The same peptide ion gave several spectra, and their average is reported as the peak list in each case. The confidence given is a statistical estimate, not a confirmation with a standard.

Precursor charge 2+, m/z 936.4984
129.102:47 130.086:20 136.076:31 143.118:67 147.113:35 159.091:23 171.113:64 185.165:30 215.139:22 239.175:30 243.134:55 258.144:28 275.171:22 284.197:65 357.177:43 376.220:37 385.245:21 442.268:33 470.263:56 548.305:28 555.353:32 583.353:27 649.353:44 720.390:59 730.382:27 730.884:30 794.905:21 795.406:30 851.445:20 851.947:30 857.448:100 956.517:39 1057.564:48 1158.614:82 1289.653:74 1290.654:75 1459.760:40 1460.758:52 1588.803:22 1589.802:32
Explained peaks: 147.113 = y1, 275.171 = y2, 376.220 = y3, 548.305 = y5, 649.353 = y6, 720.390 = y7, 857.448 = y8, 956.517 = y9, 1057.564 = y10, 1158.614 = y11, 1289.653 = y12, 1459.760 = y14, 730.382 = y14++, 1588.803 = y15, 794.905 = y15++, 851.445 = y16++, 171.113 = b2, 284.197 = b3, 470.263 = b5, 129.102 = y1-H2O, 130.086 = y1-NH3, 258.144 = y2-NH3, 143.118 = a2, 442.268 = a5, 215.139 = int(IE-CO), 243.134 = int(IE), 730.884 = y14++ M+1, 795.406 = y15++ M+1, 851.947 = y16++ M+1, 1290.654 = y12 M+1, 1460.758 = y14 M+1, 1589.802 = y15 M+1
Top hit: GIIEGLMTTVHATTATQK (prob. 99%)
PTMs: none
Calculated monoisotopic mass: 1870.9822 Da
Matched intensity: 86%
Backbone bonds with an ion: 15 of 17
Protein: Glyceraldehyde-3-phosphate dehydrogenase A (gapA, P0A9B2)
Position in protein: 167-184
Species: Escherichia coli
Order taken from the database: G1-I2, T14-A15

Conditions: This one is from Escherichia coli. The technique used to fragment the peptides was HCD.